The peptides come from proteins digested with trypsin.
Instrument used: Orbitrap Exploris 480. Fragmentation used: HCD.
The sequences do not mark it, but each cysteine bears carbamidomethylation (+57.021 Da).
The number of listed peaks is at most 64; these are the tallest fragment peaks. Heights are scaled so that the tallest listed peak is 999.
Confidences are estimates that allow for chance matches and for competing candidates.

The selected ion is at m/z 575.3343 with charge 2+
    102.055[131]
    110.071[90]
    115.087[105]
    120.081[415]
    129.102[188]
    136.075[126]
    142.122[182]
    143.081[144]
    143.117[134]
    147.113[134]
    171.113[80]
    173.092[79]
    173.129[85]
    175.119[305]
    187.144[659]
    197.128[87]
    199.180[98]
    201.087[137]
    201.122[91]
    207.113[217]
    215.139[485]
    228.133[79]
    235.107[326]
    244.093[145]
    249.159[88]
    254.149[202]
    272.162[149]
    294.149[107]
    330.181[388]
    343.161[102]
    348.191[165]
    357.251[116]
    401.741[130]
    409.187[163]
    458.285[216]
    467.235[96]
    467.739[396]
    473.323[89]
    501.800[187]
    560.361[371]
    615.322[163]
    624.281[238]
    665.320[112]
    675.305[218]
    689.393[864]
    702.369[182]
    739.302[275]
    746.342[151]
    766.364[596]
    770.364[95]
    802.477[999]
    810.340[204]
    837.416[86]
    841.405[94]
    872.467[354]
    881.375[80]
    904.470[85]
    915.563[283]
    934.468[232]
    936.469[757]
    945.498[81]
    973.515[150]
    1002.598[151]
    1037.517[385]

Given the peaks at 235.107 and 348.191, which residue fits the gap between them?
That is a gap of 113.084, so it matches leucine or isoleucine (L/I) (residue mass 113.084).

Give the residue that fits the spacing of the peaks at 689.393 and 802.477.
A difference of 113.084 is observed; it matches leucine or isoleucine (L/I), residue mass 113.084.

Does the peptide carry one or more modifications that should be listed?
No, there is none to report.

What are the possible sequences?
FSIIESGLKR, very strong, 99%

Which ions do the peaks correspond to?
ion	m/z
y1	175.119
y4	473.323
y6	689.393
y7	802.477
y7(2+)	401.741
y8	915.563
y8(2+)	458.285
y9	1002.598
y9(2+)	501.800
b2	235.107
b3	348.191
b3-H2O	330.181
a2	207.113
imm E	102.055
imm F	120.081
Likely also present: ITGITEEIM(+15.99)K/2 at m/z 575.80, with y1 147.113, b2 215.139, b3 272.162, y2 294.149, y5 665.320, y6 766.364, y8 936.469, y9 1037.517